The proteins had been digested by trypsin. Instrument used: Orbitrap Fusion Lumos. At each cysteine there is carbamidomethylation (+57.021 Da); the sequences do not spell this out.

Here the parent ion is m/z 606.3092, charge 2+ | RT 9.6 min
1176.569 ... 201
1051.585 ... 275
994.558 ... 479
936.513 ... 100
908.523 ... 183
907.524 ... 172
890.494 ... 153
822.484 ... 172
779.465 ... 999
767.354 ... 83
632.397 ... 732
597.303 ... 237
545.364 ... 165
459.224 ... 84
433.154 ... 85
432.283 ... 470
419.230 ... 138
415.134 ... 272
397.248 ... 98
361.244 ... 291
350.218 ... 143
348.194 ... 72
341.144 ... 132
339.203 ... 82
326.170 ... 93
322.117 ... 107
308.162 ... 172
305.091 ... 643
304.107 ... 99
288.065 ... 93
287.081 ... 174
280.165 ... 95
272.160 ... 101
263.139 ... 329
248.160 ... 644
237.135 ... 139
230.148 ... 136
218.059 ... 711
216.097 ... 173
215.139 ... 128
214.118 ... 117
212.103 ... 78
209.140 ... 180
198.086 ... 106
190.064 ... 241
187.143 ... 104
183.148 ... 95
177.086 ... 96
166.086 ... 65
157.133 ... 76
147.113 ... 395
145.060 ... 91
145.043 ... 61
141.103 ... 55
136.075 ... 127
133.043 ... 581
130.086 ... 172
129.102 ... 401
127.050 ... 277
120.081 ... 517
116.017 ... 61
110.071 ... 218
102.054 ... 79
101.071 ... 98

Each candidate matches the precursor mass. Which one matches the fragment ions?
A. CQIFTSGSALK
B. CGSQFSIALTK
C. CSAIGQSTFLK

B, peptide CGSQFSIALTK. The matched b and y ions number 2 for A, 13 for B and 2 for C.

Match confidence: secure
Peak labels: [(779.465, "y7+"), (632.397, "y6+"), (218.059, "b2+"), (248.160, "y2+"), (305.091, "b3+"), (133.043, "a1+"), (120.081, "imm F"), (994.558, "y9+"), (432.283, "y4+"), (129.102, "y1-H2O+"), (147.113, "y1+"), (361.244, "y3+"), (127.050, "int(GS-H2O)"), (1051.585, "y10+"), (190.064, "a2+"), (597.303, "precursor-H2O++"), (908.523, "y8+ iso1"), (287.081, "b3-H2O+"), (216.097, "int(SQ)"), (130.086, "y1-NH3+"), (907.524, "y8+"), (545.364, "y5+"), (890.494, "y8-NH3+"), (419.230, "int(FSIA)"), (230.148, "y2-H2O+"), (215.139, "int(LT)"), (198.086, "int(SQ-H2O)"), (187.143, "int(LT-CO)"), (272.160, "int(SIA)"), (101.071, "imm Q"), (145.060, "int(GS)"), (433.154, "b4+"), (348.194, "int(FSI)")]